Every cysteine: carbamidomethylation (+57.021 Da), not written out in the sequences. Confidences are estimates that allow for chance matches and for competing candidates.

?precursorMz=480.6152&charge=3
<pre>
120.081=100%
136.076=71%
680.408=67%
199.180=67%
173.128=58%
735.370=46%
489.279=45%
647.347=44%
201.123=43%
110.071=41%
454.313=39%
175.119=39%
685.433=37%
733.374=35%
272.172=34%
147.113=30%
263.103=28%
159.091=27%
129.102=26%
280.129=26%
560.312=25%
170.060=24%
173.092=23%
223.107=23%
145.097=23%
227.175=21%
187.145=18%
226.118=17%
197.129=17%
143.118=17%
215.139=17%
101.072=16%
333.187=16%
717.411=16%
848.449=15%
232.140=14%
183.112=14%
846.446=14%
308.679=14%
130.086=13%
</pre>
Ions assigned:
120.081	b2-NH3 2+
175.119	y1
333.187	y3
454.313	b4
489.279	y5
560.312	y6
647.347	y7
680.408	b6
Putative peptide: RVVVPELSAGVASR
Estimated confidence: almost certain
Precursor mass error: -1.3 ppm; Bond coverage: 7 of 13; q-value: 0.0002; Organism: Homo sapiens; Observed mass: 1438.824 Da; Stretches of unproven order: R1-V4, P5-E6, G10-V11, A12-S13

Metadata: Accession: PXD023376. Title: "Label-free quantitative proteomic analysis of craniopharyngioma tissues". This sample is of Homo sapiens origin. Sample conditions: material: tumor tissue; clinical group: adamantinomatous craniopharyngioma. Digestion: trypsin. Instrument: Q Exactive Plus, HCD.